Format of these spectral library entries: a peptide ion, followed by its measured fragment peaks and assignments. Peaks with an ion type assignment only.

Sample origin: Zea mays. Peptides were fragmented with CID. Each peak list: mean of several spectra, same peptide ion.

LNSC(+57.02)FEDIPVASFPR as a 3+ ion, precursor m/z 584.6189
387.212	20	y(7)++
506.263	20	y(4)+
577.300	87	y(5)+
622.259	5	b(5)+
676.368	46	y(6)+
751.295	8	b(6)+
773.420	100	y(7)+
848.320	6	b(7)-H2O+
849.298	10	b(7)-NH3+
866.324	44	b(7)+
962.384	6	b(8)-NH3+
979.404	11	b(8)+
983.517	8	y(9)-H2O+
Assignment confidence: 99%

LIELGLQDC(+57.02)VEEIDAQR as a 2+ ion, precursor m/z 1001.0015
227.171	32	b(2)+
356.216	21	b(3)+
374.211	17	y(3)+
469.300	38	b(4)+
489.234	73	y(4)+
526.320	40	b(5)+
560.261	17	y(9)++
602.328	49	y(5)+
611.413	34	a(6)+
612.407	21	a(6)+ iso1
639.401	43	b(6)+
673.286	18	y(11)-NH3++
729.834	18	y(12)-NH3++
731.362	18	y(6)+
750.448	17	b(7)-NH3+
767.461	31	b(7)+
823.383	32	y(14)++
860.396	46	y(7)+
861.414	30	y(7)+ iso1
882.485	23	b(8)+
887.906	100	y(15)++
959.460	26	y(8)+
991.989	50	prec-H2O++
1119.501	20	y(9)+
Assignment confidence: 99%

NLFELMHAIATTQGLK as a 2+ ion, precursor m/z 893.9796
317.208	19	y(3)+
357.185	24	b(3)-H2O+
375.200	22	b(3)+
445.277	20	y(4)+
504.247	78	b(4)+
546.317	40	y(5)+
621.320	42	b(11)++
718.394	65	y(7)+
719.408	23	y(7)+ iso1
748.369	29	b(6)+
780.422	17	y(14)++
831.487	23	y(8)+
885.404	16	b(7)+
885.463	61	prec-NH3++
886.411	19	b(7)+ iso1
902.532	64	y(9)+
956.450	37	b(8)+
1022.534	16	y(10)-NH3+
1039.581	100	y(10)+
1069.533	50	b(9)+
1140.572	17	b(10)+
1170.621	57	y(11)+
Assignment confidence: 99%

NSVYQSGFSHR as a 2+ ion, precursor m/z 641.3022
202.085	12	b(2)+
273.152	17	a(3)+
283.137	13	b(3)-H2O+
284.117	7	b(3)-NH3+
301.146	30	b(3)+
399.206	5	y(3)+
401.178	4	y(7)-NH3++
409.698	4	y(7)++
447.181	3	b(4)-NH3+
464.208	10	b(4)+
482.703	3	y(8)-NH3++
491.222	8	y(8)++
540.754	9	y(9)++
541.263	4	y(9)++ iso1
546.278	8	y(4)+
586.273	3	y(5)-NH3+
592.267	5	b(5)+
603.288	39	y(5)+
632.290	13	prec-H2O++
662.258	3	b(6)-NH3+
673.281	3	y(6)-NH3+
690.321	90	y(6)+
718.297	3	b(7)-H2O+
801.347	25	y(7)-NH3+
818.376	83	y(7)+
963.419	8	y(8)-H2O+
981.442	100	y(8)+
1080.507	28	y(9)+
Assignment confidence: 99%

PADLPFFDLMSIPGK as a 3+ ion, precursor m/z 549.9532
284.117	57	b(3)+
301.176	42	y(3)+
397.202	100	b(4)+
414.266	19	y(4)+
495.255	62	y(9)-H2O++
501.293	22	y(5)+
615.307	13	y(6)-NH3+
623.304	17	b(6)-H2O+
632.339	58	y(6)+
641.318	20	b(6)+
745.409	25	y(7)+
788.383	3	b(7)+
860.459	10	y(8)+
903.414	69	b(8)+
904.406	12	b(8)+ iso1
Assignment confidence: 99%

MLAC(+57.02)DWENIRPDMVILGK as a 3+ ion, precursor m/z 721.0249
217.132	21	a(2)+
245.127	12	b(2)+
316.163	10	b(3)+
317.213	7	y(3)+
430.297	4	y(4)+
514.792	4	y(9)++
591.215	5	b(5)+
615.965	7	y(15)+++
628.356	5	y(11)++
639.640	9	y(16)+++
677.336	8	y(17)+++
677.670	12	y(17)+++ iso1
692.873	7	y(12)++
785.913	15	y(13)++
843.425	27	y(14)++
872.480	5	y(8)+
923.440	44	y(15)++
958.958	100	y(16)++
1015.501	20	y(17)++
Assignment confidence: 99%